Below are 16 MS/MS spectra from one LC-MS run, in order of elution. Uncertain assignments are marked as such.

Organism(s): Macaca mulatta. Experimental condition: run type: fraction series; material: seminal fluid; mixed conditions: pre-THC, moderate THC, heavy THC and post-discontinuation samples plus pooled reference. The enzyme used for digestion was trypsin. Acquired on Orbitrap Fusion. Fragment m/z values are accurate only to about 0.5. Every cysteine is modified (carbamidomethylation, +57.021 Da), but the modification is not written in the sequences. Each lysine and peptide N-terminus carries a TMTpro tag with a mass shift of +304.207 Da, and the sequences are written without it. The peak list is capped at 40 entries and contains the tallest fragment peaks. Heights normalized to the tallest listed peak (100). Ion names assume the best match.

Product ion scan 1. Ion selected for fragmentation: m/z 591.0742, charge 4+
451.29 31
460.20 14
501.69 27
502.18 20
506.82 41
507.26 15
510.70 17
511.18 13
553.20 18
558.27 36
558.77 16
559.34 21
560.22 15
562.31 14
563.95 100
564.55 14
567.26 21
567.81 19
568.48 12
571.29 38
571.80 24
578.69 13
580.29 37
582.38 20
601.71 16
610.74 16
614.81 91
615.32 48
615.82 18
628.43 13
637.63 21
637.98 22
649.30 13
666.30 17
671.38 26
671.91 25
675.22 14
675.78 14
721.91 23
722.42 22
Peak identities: y1 +K (451.29), y2 +E (580.29), y3 2+ +K (506.82), y6 2+ +LSE (671.38), y7 2+ +T (721.91), b3 +HAD (628.43), b6 2+ +MCT (510.70), b7 2+ +L (567.26), b8 2+ +S (610.74)
Interpretation: HADMCTLSEKEK - 99%
Elemental formula: C82[13C]21H172N20[15N]6O31S2
Mass error: +1.1 ppm
Matched intensity: 23%
Termini: one end was not made by the enzyme

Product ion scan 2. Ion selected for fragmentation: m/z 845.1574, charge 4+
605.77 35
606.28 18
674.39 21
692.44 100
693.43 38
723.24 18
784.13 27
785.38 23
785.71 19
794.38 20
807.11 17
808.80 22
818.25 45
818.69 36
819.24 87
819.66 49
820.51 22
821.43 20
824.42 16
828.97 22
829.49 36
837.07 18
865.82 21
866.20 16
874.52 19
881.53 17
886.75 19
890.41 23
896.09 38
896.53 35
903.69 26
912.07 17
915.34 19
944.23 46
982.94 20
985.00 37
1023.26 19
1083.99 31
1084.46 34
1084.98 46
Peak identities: y4 (692.44), y16 2+ (1084.98), b16 2+ (1083.99), b20 3+ (896.09), y8 2+ or b8 2+ (605.77), y4-H2O or b15 3+ (674.39), y4 M+1 (693.43)
Interpretation: M(ox)AHQLGHNLGMQHDEFPCTCPSGK with an M+1 precursor - 25% / MAHQLGHNLGM(ox)QHDEFPCTCPSGK with an M+1 precursor - 10% / other - 65%
The site of the modification is ambiguous.

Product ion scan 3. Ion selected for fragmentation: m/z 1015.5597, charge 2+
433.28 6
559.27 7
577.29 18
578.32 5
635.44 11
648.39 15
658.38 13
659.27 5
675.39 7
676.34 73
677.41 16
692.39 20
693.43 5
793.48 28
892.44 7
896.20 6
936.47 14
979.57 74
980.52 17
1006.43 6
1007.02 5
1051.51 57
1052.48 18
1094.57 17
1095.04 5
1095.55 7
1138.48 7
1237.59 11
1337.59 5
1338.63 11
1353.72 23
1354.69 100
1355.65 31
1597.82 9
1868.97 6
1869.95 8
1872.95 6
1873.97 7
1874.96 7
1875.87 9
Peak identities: y3 +PSK (635.44), y4 +G (692.39), y5 +T (793.48), y6 +V (892.44), y7 +S (979.57), y8 +N(deam) (1094.57), y10 +PY (1354.69), y13 +GSV (1597.82), b3 +QGS (577.29), b4 +V (676.34), b6 +PY (936.47), b7 +N(deam) (1051.51), b8 +S (1138.48), b9 +V (1237.59), b10 +T (1338.63), y4-NH3 (675.39), y10-NH3 (1337.59), b3-H2O (559.27), b4-H2O (658.38), a4 (648.39), parent-H2O 2+ (1006.43), b3 M+1 (578.32), b4 M+1 (677.41), y4 M+1 (693.43), y7 M+1 (980.52), b7 M+1 (1052.48), y10 M+1 (1355.65)
Interpretation: QGSVPYN(deam)SVTGPSK - 99%
Elemental formula: C77[13C]14H146N18[15N]4O29
Mass error: +3.5 ppm
Matched intensity: 86%

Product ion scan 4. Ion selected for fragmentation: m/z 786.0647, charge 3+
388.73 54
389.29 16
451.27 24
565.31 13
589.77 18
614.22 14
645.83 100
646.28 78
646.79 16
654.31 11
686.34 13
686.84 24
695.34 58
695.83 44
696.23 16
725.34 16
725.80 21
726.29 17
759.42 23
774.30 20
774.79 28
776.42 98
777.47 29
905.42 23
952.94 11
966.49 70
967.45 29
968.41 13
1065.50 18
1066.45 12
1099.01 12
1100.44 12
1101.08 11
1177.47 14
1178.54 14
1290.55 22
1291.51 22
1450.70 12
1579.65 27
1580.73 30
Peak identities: y1 +K (451.27), y2 +N (565.31), y4 +PN (776.42), y4 2+ (388.73), y5 +E (905.42), y6 +C (1065.50), y7 +L (1178.54), y9 2+ +PN (695.34), b3 +LCM(ox) (725.34), b6 +GPS (966.49), b8 +PN (1177.47), b9 +L (1290.55), b9 2+ (645.83), b10 +C (1450.70), b10 2+ (725.80), b11 +E (1579.65), b14 2+ +PNN (952.94), y4-NH3 (759.42), y9-H2O 2+ (686.34), y7 2+ or b8 2+ (589.77), y4 M+1 (777.47), b6 M+1 (967.45), y6 M+1 (1066.45), b9 M+1 (1291.51), b11 M+1 (1580.73)
Interpretation: LCM(ox)GPSPNLCEPNNK with an M+1 precursor - 99%
Elemental formula: C86[13C]14H165N23[15N]4O31S3
Matched intensity: 70%

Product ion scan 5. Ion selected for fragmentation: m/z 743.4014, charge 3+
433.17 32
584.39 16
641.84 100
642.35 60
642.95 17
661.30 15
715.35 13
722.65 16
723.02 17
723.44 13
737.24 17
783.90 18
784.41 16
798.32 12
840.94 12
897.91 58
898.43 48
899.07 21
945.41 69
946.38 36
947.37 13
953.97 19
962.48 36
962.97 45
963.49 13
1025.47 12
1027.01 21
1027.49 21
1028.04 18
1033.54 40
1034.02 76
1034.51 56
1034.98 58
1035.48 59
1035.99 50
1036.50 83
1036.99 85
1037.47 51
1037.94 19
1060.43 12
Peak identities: y3 +EER (433.17), y5 +LD (661.30), y6 +H (798.32), y7 +F (945.41), y8 +D (1060.43), b5 2+ (584.39), b6 2+ +D (641.84), b7 2+ +F (715.35), b8 2+ +H (783.90), b9 2+ +L (840.94), b10 2+ +D (897.91), b11 2+ +E (962.97), b12 2+ +E (1027.01), y7 M+1 (946.38)
Interpretation: KTSLEDFHLDEER with an M+1 precursor - 99%
Elemental formula: C85[13C]14H157N21[15N]4O32
Matched intensity: 33%

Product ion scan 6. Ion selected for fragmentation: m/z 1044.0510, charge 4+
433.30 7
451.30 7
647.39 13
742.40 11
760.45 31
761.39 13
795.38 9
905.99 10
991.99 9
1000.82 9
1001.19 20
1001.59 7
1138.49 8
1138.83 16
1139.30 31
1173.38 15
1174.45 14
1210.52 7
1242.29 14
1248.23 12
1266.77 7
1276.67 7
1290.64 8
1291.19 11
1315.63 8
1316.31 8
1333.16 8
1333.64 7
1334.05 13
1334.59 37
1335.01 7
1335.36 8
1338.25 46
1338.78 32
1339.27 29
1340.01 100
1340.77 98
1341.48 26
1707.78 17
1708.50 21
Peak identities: y7 (795.38), y10 +SYQ (1173.38), y17 2+ (1276.67), y18 3+ +Y (905.99), y24 2+ (1707.78), y24 3+ (1138.83), b3 +QIT (647.39), b4 +I (760.45), b18 3+ (1001.19), b26 3+ (1290.64), b27 3+ +E (1334.05), b4-H2O (742.40), b4 M+1 (761.39)
Interpretation: QITIPSQEQEYSQKAN(deam)KISYQSSSTEER - 30% / QITIPSQEQEYSQKANKISYQ(deam)SSSTEER - 20% / QITIPSQEQEYSQ(deam)KANKISYQSSSTEER - 15% / QITIPSQ(deam)EQEYSQKANKISYQSSSTEER - 5% / other - 30%
The site of the modification is ambiguous.

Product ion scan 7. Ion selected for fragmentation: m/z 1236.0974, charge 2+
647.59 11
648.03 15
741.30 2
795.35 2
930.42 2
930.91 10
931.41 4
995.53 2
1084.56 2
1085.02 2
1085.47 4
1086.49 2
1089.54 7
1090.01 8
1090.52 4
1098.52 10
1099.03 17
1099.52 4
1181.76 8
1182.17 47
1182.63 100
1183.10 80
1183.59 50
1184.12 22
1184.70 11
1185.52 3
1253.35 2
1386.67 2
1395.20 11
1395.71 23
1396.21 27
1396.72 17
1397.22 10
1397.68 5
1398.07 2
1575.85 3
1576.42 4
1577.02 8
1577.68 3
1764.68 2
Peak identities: y4 (795.35), y6 +SL (995.53), y10 (1386.67), y14 2+ (930.91), b3 +FCE (741.30), b6 +TNE (1085.47), b14 2+ (1099.03), b6 M+1 (1086.49)
Interpretation: FCETNEYGGNSLSKPC - 75% / other - 25%

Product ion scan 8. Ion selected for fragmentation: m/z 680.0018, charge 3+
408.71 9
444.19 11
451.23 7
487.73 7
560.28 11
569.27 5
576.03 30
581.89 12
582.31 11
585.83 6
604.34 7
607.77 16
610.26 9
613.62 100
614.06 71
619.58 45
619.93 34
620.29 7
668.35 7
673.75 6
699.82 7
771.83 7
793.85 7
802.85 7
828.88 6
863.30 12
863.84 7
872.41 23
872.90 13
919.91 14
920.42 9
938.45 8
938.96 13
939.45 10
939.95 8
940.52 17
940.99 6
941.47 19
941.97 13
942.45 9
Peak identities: b8 2+ (487.73), b9 2+ +Y (569.27), b11 2+ +NM(ox) (699.82), b13 2+ +GS (771.83), b14 2+ +N (828.88), b15 2+ +S (872.41), b9-H2O 2+ (560.28), b16-H2O 2+ (919.91)
Interpretation: AAQAAVASYNM(ox)GSNSLY - 60% / other - 40%

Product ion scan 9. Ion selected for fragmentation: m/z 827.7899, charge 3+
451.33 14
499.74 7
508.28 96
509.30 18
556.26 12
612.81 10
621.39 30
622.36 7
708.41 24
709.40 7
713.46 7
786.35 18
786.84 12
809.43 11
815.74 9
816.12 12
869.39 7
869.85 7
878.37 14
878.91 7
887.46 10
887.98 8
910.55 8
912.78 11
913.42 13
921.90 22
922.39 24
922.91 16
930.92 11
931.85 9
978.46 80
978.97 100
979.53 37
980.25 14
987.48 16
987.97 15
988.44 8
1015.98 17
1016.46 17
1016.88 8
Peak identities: y1 +K (451.33), y2 +G (508.28), y3 +I (621.39), y4 +S (708.41), y5 +T (809.43), y6 +T (910.55), b6 2+ (499.74), b7 2+ +I (556.26), b8 2+ +I (612.81), b11 2+ +SME (786.35), b13 2+ +TT (887.46), b14 2+ +S (930.92), b16 2+ +IG (1015.98), b13-H2O 2+ (878.37), b14-H2O 2+ (921.90), b15-H2O 2+ (978.46), b15 2+ or y15-H2O 2+ (987.48), y2 M+1 (509.30), y3 M+1 (622.36), y4 M+1 (709.40)
Interpretation: GQEELHIISMETTSIGK - 99%
Elemental formula: C95[13C]14H183N23[15N]4O35S
Mass error: +1.5 ppm
Matched intensity: 56%
Termini: one end was not made by the enzyme

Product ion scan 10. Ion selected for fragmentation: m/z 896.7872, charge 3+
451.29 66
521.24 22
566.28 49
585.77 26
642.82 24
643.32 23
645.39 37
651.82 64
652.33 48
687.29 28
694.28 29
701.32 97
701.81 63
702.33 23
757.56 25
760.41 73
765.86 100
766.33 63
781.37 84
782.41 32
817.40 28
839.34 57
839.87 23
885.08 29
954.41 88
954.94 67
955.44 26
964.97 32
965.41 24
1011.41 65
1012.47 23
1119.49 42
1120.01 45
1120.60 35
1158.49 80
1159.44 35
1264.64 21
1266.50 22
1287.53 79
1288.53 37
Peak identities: y1 +K (451.29), y2 +D (566.28), y4 +SQ (781.37), y6 +DD (1011.41), y7 +F (1158.49), y8 +E (1287.53), y14 2+ (964.97), b3 +ILN (645.39), b4 +N(deam) (760.41), b5 +G (817.40), b7 2+ +HS (521.24), b9 2+ +FN (651.82), b10 2+ +V (701.32), b11 2+ +E (765.86), b12 2+ +F (839.34), b14 2+ +DD (954.94), b17 2+ +SQD (1120.01), b8-H2O 2+ (585.77), b9-H2O 2+ (642.82), y3 or y9 2+ (694.28), y4 M+1 (782.41), y6 M+1 (1012.47), y7 M+1 (1159.44), y8 M+1 (1288.53)
Interpretation: ILNN(deam)GHSFNVEFDDSQDK - 90%
Elemental formula: C105[13C]14H180N26[15N]4O40
Mass error: +2.7 ppm
Matched intensity: 68%

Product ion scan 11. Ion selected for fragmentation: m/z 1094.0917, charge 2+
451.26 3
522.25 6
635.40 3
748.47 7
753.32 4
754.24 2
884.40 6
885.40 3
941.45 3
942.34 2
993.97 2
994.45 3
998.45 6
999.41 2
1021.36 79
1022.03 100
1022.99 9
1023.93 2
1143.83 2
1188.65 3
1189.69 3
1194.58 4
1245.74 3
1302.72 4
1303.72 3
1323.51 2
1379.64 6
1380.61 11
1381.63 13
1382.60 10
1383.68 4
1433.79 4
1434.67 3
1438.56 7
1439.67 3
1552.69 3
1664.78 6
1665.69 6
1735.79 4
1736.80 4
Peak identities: y1 +K (451.26), y2 +A (522.25), y3 +I (635.40), y4 +L (748.47), y8 (1188.65), y9 +G (1245.74), y10 +G (1302.72), y11 +M (1433.79), b4 (753.32), b5 +M (884.40), b6 +G (941.45), b7 +G (998.45), b9 +PV (1194.58), b10 +E (1323.51), b11 +D (1438.56), b13 +LI (1664.78), b14 +A (1735.79), b4 M+1 (754.24), b5 M+1 (885.40), b7 M+1 (999.41), y8 M+1 (1189.69), y10 M+1 (1303.72), y11 M+1 (1434.67), b11 M+1 (1439.67), b13 M+1 (1665.69), b14 M+1 (1736.80)
Interpretation: TMSEMGGPVEDLIAK with an M+1 precursor - 99%
Elemental formula: C82[13C]14H162N18[15N]4O30S2
Matched intensity: 30%

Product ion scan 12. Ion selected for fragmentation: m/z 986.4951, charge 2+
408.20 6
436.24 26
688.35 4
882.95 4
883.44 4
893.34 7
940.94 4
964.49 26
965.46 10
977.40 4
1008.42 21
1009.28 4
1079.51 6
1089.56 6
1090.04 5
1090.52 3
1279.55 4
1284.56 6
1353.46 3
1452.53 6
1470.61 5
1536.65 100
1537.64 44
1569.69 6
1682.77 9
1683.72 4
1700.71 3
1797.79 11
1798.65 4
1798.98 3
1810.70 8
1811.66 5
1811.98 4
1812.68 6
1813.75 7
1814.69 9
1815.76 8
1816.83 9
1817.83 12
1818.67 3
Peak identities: y6 (688.35), y8 +YL (964.49), y9 +D (1079.51), y11 +AE (1279.55), y13 +PC (1536.65), b1 +M (436.24), b5 (893.34), b6 +D (1008.42), b8 +YL (1284.56), b10 +SV (1470.61), b11 +V (1569.69), b12 +L (1682.77), b13 +N(deam) (1797.79), b9-H2O (1353.46), b10-H2O (1452.53), a1 (408.20), parent-H2O 2+ (977.40), y8 M+1 (965.46), b6 M+1 (1009.28), y13 M+1 (1537.64), b12 M+1 (1683.72), b13 M+1 (1798.65)
Interpretation: MPCAEDYLSVVLN(deam)R - 98%
Elemental formula: C79[13C]7H139N19[15N]2O27S2
Mass error: -0.5 ppm
Matched intensity: 75%

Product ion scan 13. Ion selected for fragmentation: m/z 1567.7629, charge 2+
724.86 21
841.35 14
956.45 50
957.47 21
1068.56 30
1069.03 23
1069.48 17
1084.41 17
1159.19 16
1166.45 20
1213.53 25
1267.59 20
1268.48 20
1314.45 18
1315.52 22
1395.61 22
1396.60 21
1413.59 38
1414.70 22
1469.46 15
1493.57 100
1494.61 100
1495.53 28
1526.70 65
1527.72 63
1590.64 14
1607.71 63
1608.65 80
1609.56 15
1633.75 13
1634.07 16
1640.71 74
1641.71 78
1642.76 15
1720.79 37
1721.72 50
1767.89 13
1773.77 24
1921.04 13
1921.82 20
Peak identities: y9 (1166.45), y10 +T (1267.59), y12 +PE (1493.57), y13 +N (1607.71), y14 +I (1720.79), y16 +TV (1921.04), b5 (841.35), b6 +D (956.45), b7 +Q (1084.41), b8 +E (1213.53), b9 +T (1314.45), b10 +V (1413.59), b11 +I (1526.70), b12 +N (1640.71), y13-NH3 (1590.64), b10-H2O (1395.61), y11 or b10-NH3 (1396.60), b6 M+1 (957.47), y10 M+1 (1268.48), b10 M+1 (1414.70), y12 M+1 (1494.61), b11 M+1 (1527.72), b12 M+1 (1641.71)
Interpretation: GAFNFDQETVINPETGEQIQSWYR with an M+1 precursor - 85% / other - 15%
Elemental formula: C134[13C]7H206N34[15N]2O45
Matched intensity: 69%

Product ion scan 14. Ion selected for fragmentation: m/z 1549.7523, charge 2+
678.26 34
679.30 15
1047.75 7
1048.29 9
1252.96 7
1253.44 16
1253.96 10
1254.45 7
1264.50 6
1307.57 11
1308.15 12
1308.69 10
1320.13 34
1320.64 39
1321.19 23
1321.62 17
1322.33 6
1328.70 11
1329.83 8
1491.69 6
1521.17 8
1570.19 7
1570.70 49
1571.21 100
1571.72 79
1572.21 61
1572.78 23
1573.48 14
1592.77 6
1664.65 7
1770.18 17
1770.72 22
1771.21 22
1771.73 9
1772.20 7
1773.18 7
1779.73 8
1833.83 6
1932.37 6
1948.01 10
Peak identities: y6 (678.26), y11 (1264.50), b9 (1307.57), b11 +AL (1491.69), b14 +QTL (1833.83), y6 M+1 (679.30)
Interpretation: GNLGMNCQQALQTLIQETDPGADYR with an M+1 precursor - 45% / GNLGMNCQQALQ(deam)TLIQETDPGADYR - 5% / other - 50%

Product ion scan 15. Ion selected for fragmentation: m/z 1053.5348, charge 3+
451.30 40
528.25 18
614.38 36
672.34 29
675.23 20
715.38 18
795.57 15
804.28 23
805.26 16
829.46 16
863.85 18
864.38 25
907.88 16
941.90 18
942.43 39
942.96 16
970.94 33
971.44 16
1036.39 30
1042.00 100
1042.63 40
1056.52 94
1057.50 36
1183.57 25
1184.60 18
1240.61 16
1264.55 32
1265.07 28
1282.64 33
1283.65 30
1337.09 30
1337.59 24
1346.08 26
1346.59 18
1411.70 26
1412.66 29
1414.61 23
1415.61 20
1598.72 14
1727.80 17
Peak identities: y1 +K (451.30), y9 (1183.57), y13-NH3 (1598.72), y14-NH3 2+ or y14-H2O 2+ (863.85), y9 M+1 (1184.60)
Interpretation: LCYVALDFEQEMATAASSSSLEK - 60% / other - 40%

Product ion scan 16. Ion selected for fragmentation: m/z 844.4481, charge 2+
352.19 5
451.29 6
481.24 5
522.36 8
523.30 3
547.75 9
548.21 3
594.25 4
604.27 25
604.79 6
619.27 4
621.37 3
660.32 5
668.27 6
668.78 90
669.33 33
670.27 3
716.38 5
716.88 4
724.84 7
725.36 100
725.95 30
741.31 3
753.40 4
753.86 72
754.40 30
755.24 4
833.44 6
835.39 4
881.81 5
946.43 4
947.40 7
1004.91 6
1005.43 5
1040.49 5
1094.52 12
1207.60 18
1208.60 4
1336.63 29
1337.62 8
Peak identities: y3 +IGY (352.19), y4 +E (481.24), y5 +L (594.25), y6 +F (741.31), b3 +QGE (619.27), b5 +TL (833.44), b6 +N (947.40), b7 +F (1094.52), b8 +L (1207.60), b9 +E (1336.63), parent-H2O 2+ (835.39), b8 M+1 (1208.60), b9 M+1 (1337.62)
Interpretation: QGETLNFLEIGY - 90%
Elemental formula: C71[13C]7H119N15[15N]2O24
Mass error: +1.6 ppm
Matched intensity: 18%
Termini: one end was not made by the enzyme